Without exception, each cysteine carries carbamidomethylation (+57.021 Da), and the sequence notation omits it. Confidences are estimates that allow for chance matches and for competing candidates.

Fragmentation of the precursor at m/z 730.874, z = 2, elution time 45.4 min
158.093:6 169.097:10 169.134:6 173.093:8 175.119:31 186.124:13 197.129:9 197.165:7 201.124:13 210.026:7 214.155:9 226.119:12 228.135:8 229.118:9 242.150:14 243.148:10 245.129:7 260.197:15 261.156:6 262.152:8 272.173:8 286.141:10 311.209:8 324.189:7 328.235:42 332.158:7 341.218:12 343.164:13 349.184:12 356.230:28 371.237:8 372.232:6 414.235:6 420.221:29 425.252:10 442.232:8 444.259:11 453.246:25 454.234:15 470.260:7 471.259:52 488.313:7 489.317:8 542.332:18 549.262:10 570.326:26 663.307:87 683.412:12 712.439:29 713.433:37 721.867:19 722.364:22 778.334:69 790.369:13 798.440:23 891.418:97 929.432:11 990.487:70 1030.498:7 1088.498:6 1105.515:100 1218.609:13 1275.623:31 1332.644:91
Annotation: [(175.119, "y1+ +R"), (262.152, "y2+ +S"), (349.184, "y3+ +S"), (420.221, "y4+ +A"), (549.262, "y5+ +E"), (663.307, "y6+ +N"), (778.334, "y7+ +D"), (891.418, "y8+ +I"), (990.487, "y9+ +V"), (1105.515, "y10+ +D"), (1218.609, "y11+ +I"), (1275.623, "y12+ +G"), (1332.644, "y13+ +G"), (186.124, "b2+ +KG"), (243.148, "b3+ +G"), (356.230, "b4+ +I"), (471.259, "b5+ +D"), (570.326, "b6+ +V"), (683.412, "b7+ +I"), (798.440, "b8+ +D"), (158.093, "y1-NH3+"), (332.158, "y3-NH3+"), (1088.498, "y10-NH3+"), (169.097, "b2-NH3+"), (226.119, "b3-NH3+"), (453.246, "b5-H2O+"), (454.234, "b5-NH3+"), (328.235, "a4+"), (542.332, "a6+"), (721.867, "p-H2O++"), (722.364, "p-NH3++"), (201.124, "internal-ID-CO"), (228.135, "internal-GGI"), (229.118, "internal-ID"), (286.141, "internal-GID"), (343.164, "internal-IDN"), (442.232, "internal-VIDN")]
ID: KGGIDVIDNEASSR
Match probability: 0.99
Other candidates: none
Mods: none
Formula: C59H101N19O24
Matched intensity: 79%
Bond coverage: 13 of 13

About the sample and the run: Cleavage enzyme: trypsin. Acquisition instrument: Q Exactive.